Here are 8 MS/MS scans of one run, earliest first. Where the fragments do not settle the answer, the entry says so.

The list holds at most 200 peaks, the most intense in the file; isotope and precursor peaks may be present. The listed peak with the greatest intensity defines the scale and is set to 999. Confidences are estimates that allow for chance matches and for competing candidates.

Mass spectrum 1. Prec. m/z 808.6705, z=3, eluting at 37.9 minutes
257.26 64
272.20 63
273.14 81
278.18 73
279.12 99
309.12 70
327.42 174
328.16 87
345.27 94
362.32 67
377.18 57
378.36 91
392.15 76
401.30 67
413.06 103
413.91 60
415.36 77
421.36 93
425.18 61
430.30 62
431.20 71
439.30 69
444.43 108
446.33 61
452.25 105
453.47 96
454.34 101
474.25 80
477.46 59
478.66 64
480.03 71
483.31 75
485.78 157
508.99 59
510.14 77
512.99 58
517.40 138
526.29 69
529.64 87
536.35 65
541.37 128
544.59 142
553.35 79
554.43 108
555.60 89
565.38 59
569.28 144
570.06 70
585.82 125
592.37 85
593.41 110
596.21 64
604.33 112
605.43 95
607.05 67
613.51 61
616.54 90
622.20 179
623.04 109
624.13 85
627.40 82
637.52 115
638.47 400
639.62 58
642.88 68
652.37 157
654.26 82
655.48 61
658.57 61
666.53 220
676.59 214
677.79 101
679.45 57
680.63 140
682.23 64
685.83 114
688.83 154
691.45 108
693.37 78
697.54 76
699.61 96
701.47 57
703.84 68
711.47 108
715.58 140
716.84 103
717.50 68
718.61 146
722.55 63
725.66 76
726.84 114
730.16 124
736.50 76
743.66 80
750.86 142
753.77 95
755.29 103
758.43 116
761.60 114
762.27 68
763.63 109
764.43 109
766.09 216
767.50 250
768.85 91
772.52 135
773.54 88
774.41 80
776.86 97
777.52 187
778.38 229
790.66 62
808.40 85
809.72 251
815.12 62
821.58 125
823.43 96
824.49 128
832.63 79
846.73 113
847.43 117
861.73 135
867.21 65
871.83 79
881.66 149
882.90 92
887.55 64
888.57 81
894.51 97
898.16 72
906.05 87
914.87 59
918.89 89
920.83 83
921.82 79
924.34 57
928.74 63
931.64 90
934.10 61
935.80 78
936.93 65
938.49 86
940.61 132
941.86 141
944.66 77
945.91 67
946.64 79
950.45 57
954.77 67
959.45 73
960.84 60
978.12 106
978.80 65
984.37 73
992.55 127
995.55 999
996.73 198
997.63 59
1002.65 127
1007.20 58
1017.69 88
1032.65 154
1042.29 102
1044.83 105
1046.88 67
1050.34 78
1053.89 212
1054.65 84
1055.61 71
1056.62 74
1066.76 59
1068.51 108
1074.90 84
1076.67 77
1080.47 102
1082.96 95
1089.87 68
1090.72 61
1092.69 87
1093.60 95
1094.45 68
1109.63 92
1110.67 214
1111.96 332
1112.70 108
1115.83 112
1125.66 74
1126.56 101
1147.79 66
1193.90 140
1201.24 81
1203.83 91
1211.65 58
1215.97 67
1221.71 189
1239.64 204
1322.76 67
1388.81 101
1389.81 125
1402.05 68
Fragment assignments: b_8^2 or y_12^3 485.78, b_10^2 593.41, y_4 638.47, y_4 M+1 639.62, b_12^2 715.58, b_14^2 772.52, y_5 824.49, y_6 881.66, y_7 938.49, y_8 995.55, y_8 M+1 996.73, y_9-NH3 1093.60, y_9-NH3 M+1 1094.45, y_9 1110.67, y_10 1239.64
Putative peptide: TTDPTKQC[Carbamidomethyl]SKEDGGGWWYNR, carrying a calcium ion in place of two protons (+37.947 Da) at an undetermined site
Confidence in the match: 0.90
Other possibilities: none in contention

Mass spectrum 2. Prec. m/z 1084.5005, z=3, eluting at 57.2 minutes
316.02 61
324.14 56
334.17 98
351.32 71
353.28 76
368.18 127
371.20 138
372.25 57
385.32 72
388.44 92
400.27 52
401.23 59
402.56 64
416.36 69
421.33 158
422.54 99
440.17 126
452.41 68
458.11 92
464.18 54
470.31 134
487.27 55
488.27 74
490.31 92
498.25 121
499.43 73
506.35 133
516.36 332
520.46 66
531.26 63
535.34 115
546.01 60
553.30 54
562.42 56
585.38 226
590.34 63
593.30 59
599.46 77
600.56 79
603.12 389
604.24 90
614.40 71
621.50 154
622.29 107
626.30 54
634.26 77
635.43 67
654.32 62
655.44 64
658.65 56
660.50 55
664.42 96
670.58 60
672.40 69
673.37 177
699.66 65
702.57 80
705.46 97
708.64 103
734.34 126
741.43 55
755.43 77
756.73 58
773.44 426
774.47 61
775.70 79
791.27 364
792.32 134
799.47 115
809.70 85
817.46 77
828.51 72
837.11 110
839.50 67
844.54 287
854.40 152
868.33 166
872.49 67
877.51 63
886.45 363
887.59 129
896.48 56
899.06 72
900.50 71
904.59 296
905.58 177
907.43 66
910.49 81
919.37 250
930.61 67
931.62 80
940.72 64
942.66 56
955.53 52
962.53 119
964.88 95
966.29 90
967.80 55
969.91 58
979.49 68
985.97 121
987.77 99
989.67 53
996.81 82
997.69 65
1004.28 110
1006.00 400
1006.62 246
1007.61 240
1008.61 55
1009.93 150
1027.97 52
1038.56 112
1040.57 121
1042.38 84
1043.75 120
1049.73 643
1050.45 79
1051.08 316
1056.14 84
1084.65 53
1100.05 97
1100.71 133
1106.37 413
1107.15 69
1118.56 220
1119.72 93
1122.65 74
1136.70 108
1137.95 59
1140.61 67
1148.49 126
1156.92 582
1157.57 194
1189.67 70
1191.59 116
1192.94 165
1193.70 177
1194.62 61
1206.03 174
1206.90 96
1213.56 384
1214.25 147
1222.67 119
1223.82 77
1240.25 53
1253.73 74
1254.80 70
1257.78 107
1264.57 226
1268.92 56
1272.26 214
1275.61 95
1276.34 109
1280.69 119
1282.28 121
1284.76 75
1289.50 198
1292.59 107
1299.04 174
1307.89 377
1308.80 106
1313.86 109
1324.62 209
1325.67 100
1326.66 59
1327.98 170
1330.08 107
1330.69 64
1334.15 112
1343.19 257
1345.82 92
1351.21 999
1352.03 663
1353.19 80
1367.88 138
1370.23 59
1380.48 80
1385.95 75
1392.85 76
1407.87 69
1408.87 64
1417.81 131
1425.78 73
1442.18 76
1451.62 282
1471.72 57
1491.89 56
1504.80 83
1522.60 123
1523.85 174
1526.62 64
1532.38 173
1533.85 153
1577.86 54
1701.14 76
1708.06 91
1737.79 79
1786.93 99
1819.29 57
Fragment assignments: b_3-H2O 334.17, y_3-H2O 353.28, y_3 371.20, b_4-H2O 421.33, y_4-H2O 452.41, y_4 470.31, y_5 599.46, b_14^2 708.64, y_6-H2O 755.43, y_6 773.44, y_6 M+1 774.47, y_7 844.54, y_14^2 or b_16^2 854.40, y_15^2 919.37, y_17^2 1006.00, y_18^2 1049.73, y_19^2 1106.37, b_11-H2O 1136.70, y_20^2 1156.92, y_21^2 1213.56, b_23^2 1240.25, y_27^2 1532.38, b_16 or y_14 1708.06
Putative peptide: STYSLSSTLTLSSSEYQSHNAYAC[Propionamide]EVSHK
Confidence in the match: 0.70
Other possibilities: none in contention

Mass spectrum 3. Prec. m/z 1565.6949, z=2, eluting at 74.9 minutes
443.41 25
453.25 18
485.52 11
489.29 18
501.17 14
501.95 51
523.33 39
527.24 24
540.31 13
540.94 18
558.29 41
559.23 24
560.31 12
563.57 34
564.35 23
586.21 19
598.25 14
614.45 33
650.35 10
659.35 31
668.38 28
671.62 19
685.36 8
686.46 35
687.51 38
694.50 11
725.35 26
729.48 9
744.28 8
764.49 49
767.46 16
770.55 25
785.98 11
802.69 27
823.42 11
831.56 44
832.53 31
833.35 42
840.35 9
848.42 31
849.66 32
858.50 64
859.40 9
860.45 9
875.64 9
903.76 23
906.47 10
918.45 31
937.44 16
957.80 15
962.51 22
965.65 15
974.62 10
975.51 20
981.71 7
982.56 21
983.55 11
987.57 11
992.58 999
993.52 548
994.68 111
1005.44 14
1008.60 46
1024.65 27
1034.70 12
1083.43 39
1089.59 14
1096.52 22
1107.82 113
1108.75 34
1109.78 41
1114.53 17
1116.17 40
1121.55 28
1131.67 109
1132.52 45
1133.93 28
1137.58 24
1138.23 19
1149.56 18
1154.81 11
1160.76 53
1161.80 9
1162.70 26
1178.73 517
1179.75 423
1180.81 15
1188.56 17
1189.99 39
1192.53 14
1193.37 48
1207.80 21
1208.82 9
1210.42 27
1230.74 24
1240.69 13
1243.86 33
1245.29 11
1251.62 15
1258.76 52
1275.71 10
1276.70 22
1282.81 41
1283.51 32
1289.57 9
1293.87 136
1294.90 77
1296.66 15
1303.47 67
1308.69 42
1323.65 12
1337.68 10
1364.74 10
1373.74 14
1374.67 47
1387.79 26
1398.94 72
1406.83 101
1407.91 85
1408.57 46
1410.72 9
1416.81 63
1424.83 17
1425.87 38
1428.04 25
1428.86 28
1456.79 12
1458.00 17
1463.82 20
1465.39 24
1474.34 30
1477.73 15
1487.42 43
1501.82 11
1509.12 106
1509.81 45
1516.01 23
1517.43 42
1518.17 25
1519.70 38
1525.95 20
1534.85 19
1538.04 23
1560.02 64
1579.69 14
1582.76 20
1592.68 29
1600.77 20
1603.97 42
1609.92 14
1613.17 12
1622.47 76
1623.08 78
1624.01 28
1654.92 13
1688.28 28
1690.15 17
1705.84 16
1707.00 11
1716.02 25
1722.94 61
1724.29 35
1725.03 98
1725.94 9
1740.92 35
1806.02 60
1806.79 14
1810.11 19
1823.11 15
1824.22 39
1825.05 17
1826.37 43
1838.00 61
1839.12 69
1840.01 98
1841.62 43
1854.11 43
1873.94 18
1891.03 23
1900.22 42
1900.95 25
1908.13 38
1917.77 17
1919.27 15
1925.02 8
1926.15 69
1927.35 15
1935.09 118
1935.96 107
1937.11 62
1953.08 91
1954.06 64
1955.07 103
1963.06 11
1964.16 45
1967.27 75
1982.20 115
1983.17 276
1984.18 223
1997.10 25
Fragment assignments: b_6 614.45, b_8 858.50, b_8 M+1 859.40, y_8 992.58, y_8 M+1 993.52, y_9 1107.82, y_9 M+1 1108.75, b_10-H2O 1131.67, b_10-H2O M+1 1132.52, y_10-H2O 1160.76, y_10 1178.73, y_10 M+1 1179.75, y_11 1293.87, y_11 M+1 1294.90, y_12 1406.83, y_12 M+1 1407.91, b_14 1509.81, y_14-H2O 1603.97, y_15 1722.94, b_16 1725.03, b_16 M+1 1725.94, y_16-H2O 1806.02, y_16 1824.22, y_16 M+1 1825.05, b_17 1838.00, b_17 M+1 1839.12, y_17-NH3 1908.13, b_18-H2O 1935.09, b_18-H2O M+1 1935.96, b_18 1953.08, b_18 M+1 1954.06, y_18-H2O 1964.16, y_18 1982.20
Putative peptide: N[Deamidated]GQPESEDKYGTTTSQLDADGSYFLYSR
Confidence in the match: 0.70
Other possibilities: none in contention

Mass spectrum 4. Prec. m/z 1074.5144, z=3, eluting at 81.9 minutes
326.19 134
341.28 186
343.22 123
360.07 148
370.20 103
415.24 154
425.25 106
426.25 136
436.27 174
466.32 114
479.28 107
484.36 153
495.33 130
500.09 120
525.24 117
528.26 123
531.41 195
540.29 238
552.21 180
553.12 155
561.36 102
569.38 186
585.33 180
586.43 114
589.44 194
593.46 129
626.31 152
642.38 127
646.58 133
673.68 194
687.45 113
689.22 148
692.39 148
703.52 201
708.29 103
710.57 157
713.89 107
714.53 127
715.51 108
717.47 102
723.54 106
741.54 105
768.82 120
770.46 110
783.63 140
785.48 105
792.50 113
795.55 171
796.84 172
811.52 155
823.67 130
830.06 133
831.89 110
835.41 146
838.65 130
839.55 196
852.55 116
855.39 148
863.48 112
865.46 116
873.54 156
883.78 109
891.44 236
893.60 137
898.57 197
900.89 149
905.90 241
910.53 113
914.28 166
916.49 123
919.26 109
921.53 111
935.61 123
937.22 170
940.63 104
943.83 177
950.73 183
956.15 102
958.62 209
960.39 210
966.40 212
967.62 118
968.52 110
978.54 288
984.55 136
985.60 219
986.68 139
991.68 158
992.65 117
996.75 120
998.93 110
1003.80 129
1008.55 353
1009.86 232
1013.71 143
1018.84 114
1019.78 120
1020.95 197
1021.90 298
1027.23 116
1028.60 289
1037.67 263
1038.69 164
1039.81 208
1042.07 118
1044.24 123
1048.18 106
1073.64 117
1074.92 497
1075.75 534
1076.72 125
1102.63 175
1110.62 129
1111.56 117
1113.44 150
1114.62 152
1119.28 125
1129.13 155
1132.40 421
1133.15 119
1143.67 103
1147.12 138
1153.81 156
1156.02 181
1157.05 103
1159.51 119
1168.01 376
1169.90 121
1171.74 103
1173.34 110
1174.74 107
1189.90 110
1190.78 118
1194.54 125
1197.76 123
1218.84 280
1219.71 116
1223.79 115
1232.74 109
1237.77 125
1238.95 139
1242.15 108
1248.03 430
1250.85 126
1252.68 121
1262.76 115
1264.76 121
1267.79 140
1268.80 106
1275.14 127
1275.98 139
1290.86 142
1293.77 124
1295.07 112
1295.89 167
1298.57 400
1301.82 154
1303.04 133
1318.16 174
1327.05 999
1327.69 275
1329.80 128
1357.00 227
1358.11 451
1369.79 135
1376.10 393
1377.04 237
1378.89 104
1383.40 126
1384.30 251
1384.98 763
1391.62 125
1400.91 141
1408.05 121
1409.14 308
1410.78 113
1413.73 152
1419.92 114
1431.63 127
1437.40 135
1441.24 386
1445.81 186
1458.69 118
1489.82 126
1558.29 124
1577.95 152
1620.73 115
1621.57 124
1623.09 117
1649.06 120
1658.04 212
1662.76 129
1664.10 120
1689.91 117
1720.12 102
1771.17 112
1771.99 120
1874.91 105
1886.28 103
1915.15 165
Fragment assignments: b_3 341.28, b_5 569.38, b_6 626.31, y_6 687.45, y_8 891.44, b_9 958.62, y_9 978.54, y_20^2 1132.40, y_21^2 1168.01, y_22^2 1248.03, b_23^2 1267.79, y_23^2 1298.57, y_24^2 1327.05, y_25^2 1384.30, b_13 1410.78, b_17 1874.91
Putative peptide: LLNLDGTC[Carbamidomethyl]ADSYSFVFARDPSGFSPEVQK selected as M+1
Confidence in the match: 0.75
Other possibilities: LLNLDGTC[Carbamidomethyl]ADSYSFVFARDPSGFSPEVQ[Deamidated]K, 0.05
Deamidation and a 13C precursor both add about 1 Da.

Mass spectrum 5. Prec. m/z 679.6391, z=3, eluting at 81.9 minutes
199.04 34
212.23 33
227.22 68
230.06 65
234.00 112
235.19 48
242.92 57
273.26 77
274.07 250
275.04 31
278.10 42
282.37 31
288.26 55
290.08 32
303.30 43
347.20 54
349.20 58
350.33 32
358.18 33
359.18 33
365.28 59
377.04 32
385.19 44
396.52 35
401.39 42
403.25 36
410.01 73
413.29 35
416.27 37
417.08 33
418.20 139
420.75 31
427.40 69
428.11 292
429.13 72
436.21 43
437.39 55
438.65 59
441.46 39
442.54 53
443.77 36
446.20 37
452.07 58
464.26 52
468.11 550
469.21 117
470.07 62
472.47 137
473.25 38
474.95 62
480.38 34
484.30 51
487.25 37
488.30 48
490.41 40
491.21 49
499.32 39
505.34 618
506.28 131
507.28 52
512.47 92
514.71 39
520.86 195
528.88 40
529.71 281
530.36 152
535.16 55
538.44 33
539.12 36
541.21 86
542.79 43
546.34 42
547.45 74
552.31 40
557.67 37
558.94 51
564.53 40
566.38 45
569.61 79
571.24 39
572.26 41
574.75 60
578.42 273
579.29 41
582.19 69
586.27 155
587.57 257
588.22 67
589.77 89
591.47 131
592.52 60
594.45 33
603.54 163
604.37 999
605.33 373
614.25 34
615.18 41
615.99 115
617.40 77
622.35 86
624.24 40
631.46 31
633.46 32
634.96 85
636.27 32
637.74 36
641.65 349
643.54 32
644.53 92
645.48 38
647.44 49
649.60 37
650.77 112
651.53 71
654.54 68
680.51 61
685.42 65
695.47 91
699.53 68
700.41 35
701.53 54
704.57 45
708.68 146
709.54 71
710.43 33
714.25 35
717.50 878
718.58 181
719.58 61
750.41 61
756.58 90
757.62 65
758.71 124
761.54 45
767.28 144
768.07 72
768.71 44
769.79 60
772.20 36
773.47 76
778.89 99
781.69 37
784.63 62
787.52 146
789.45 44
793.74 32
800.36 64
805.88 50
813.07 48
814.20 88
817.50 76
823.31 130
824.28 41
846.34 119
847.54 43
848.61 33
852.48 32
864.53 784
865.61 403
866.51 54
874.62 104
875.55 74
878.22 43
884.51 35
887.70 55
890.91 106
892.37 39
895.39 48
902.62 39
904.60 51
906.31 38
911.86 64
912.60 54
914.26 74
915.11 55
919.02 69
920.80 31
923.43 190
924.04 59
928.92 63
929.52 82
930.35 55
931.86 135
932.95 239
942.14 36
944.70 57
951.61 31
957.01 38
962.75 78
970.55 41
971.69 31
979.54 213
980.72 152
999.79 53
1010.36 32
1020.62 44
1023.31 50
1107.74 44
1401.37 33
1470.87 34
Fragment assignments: b_3 230.06, y_3 418.20, b_5 464.26, y_4 505.34, y_4 M+1 506.28, b_9-H2O^2 520.86, b_9^2 529.71, b_10-H2O^2 578.42, y_5-H2O 586.27, b_10^2 587.57, y_14^3 603.54, y_5 604.37, y_5 M+1 605.33, a_6 or y_15^3 622.35, y_16^3 641.65, y_6 or b_12^2 717.50, b_13^2 767.28, y_12^2 787.52, y_13^2 823.31, y_7 864.53, y_7 M+1 865.61, b_15^2 874.62, b_16^2 931.86, y_15^2 932.95, y_8 979.54, y_8 M+1 980.72
Putative peptide: DGGYAWEIKDFLVSQDR with a calcium ion in place of two protons (+37.947 Da); the site is not settled
Confidence in the match: 0.90
Other possibilities: none in contention

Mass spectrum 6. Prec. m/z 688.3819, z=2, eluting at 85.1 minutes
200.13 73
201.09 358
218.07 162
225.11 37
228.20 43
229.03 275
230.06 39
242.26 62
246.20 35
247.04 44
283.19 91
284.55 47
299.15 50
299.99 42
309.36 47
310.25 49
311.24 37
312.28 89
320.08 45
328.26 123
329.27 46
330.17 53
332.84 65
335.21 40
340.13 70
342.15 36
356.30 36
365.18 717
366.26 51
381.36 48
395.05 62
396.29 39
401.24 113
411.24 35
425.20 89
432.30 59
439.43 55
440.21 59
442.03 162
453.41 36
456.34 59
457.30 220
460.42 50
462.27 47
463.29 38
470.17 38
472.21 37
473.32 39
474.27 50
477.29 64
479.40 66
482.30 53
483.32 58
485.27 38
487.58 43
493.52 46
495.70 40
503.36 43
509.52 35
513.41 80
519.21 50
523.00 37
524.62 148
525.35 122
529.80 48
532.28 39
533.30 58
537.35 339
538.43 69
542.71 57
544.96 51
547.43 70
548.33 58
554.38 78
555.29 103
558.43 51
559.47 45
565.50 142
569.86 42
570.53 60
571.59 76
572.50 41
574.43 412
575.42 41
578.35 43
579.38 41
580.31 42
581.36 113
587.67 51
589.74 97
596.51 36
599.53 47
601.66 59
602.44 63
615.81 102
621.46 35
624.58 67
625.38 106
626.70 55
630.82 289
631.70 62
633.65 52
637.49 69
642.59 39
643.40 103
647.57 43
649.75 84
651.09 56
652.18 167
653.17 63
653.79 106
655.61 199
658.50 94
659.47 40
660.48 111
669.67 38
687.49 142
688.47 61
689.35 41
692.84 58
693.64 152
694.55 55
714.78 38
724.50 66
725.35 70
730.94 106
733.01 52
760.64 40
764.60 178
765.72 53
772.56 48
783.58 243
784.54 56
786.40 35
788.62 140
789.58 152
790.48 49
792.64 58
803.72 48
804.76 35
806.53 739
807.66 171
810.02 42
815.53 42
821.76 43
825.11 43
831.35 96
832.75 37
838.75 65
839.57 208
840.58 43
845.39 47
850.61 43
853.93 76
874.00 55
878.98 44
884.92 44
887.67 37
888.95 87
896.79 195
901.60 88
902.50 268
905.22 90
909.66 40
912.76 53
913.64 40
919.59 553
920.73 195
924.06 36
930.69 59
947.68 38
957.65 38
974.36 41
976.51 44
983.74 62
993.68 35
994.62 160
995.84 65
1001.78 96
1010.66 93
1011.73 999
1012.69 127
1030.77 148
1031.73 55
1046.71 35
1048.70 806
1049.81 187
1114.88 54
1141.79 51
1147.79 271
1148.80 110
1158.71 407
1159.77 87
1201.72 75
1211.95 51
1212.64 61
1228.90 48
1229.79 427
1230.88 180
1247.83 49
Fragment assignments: a_2 201.09, b_3-H2O 310.25, b_3 328.26, y_3 365.18, y_3 M+1 366.26, b_4 457.30, y_4-H2O 462.27, y_5 537.35, y_5 M+1 538.43, y_10^2 574.43, y_7 806.53, y_7 M+1 807.66, b_7 839.57, b_7 M+1 840.58, y_8-H2O 901.60, y_8 919.59, y_8 M+1 920.73, b_9-NH3 994.62, b_9 1011.73, b_9 M+1 1012.69, y_9 1048.70, y_9 M+1 1049.81, y_10 1147.79, y_10 M+1 1148.80, b_10 1158.71, b_10 M+1 1159.77, b_11 1229.79, b_11 M+1 1230.88
Putative peptide: N[Deamidated]IVEILRGDFAK
Confidence in the match: 0.99
Other possibilities: none in contention

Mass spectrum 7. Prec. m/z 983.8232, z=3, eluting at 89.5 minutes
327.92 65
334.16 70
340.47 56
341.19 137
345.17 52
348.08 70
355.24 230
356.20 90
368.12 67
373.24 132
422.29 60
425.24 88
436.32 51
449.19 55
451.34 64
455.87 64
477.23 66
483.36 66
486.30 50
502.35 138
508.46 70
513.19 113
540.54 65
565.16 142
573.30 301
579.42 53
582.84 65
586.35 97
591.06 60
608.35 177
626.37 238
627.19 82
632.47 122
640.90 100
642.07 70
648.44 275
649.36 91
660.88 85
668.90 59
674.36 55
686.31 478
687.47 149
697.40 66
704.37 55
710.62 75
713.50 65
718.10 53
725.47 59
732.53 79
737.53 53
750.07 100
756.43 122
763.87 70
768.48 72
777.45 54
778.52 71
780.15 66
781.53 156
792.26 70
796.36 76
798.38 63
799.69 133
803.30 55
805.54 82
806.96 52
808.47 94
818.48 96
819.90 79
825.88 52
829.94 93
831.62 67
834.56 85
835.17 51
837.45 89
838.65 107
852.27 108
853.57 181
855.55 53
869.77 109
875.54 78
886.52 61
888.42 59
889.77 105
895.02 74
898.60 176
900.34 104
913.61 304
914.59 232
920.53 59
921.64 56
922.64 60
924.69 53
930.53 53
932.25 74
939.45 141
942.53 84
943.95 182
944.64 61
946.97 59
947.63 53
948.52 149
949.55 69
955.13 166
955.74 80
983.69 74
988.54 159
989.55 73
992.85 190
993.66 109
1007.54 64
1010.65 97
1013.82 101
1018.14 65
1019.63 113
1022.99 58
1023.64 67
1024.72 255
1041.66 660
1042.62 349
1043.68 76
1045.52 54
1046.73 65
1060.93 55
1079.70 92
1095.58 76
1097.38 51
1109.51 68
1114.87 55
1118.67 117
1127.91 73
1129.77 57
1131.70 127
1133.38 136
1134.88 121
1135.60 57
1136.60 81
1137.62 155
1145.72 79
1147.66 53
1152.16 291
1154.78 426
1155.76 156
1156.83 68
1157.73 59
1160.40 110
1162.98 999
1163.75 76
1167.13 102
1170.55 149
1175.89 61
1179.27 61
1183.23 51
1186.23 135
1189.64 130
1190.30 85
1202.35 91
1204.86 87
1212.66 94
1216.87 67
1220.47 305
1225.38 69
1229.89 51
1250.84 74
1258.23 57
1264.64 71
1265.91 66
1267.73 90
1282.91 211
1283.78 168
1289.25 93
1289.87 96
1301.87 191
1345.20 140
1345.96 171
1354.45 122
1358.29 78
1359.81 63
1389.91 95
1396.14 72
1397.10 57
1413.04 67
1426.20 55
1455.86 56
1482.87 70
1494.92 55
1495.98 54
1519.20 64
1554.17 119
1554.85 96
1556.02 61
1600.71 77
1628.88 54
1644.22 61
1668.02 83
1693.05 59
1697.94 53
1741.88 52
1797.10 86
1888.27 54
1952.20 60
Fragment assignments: y_3-H2O 355.24, y_3 373.24, y_4 502.35, y_5 573.30, b_5-H2O 608.35, b_5 626.37, b_5 M+1 627.19, y_6 686.31, y_6 M+1 687.47, y_7-H2O 781.53, y_7 799.69, b_15^2 834.56, b_16^2 898.60, y_8 913.61, y_17^2 943.95, b_8-H2O 948.52, b_17^2 955.13, y_18^2 992.85, y_9-H2O 1023.64, y_9 1041.66, y_9 M+1 1042.62, b_9-H2O 1045.52, y_10 1154.78, y_10 M+1 1155.76, y_21^2 1162.98, y_22^2 1220.47, y_11 1282.91, y_11 M+1 1283.78, b_23^2 1289.25, y_23^2 1301.87, y_13 1494.92, y_13 M+1 1495.98, b_14 1554.85, b_14 M+1 1556.02
Putative peptide: IFSYDPENPPGSEVLQIQNILAEEPK with a sodium ion in place of a proton (+21.982 Da); the site is not settled
Confidence in the match: 0.90
Other possibilities: none in contention

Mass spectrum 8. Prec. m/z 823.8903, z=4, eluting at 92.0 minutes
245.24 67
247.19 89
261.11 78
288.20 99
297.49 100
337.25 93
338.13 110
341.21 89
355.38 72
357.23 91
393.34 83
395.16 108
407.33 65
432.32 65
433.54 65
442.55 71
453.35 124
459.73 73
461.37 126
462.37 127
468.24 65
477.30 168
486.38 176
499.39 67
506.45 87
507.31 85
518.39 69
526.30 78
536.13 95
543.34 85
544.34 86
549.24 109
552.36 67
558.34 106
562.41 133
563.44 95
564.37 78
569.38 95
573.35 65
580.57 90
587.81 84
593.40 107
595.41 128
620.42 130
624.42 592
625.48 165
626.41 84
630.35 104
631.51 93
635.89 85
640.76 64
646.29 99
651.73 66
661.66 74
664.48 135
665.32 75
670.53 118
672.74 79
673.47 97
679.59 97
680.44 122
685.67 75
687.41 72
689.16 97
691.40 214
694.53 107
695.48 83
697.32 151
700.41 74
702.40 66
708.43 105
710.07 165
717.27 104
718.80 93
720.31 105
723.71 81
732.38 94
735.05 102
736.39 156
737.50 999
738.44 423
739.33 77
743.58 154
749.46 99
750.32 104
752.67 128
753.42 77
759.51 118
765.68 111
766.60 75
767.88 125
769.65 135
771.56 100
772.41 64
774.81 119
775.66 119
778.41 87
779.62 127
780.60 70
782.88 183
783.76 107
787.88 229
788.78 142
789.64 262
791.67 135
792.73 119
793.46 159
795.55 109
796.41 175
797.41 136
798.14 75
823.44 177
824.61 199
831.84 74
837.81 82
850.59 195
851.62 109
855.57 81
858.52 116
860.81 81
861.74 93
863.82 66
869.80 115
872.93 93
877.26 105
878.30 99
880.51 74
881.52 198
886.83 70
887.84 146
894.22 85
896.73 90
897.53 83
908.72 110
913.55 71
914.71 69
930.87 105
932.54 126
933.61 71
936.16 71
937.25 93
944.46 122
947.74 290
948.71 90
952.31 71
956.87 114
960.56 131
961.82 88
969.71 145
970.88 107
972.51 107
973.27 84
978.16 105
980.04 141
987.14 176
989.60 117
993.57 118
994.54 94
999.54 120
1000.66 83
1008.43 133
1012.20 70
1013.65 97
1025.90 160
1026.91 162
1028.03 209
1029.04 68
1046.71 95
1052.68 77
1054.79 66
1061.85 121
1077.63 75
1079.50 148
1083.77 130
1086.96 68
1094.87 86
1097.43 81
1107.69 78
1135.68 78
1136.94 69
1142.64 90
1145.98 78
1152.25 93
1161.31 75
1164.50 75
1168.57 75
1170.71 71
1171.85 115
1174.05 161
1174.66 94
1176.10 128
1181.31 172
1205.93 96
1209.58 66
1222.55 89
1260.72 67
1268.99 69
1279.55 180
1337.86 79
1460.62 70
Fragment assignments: y_5 461.37, b_4 486.38, b_5 573.35, y_6 624.42, y_6 M+1 625.48, b_6 736.39, y_7 737.50, y_7 M+1 738.44, y_8 850.59, y_8 M+1 851.62, b_8 932.54, b_8 M+1 933.61, y_17^2 or b_16-H2O^2 969.71, y_20^2 1181.31, y_12 1337.86
Putative peptide: LDKESYPVFYLFQDGDFENPILYSGAVK, carrying a calcium ion in place of two protons (+37.947 Da) at an undetermined site
Confidence in the match: 0.90
Other possibilities: none in contention

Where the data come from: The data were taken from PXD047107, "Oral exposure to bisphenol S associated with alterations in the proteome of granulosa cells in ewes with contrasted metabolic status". organism=Ovis aries. Sample details: strain: Ile-de-France; material: granulosa cells from preovulatory follicles; fraction: gel band 3. Digestion enzyme: trypsin. MS used: LTQ Orbitrap Velos. Expect fragment mass errors of up to 0.5 m/z.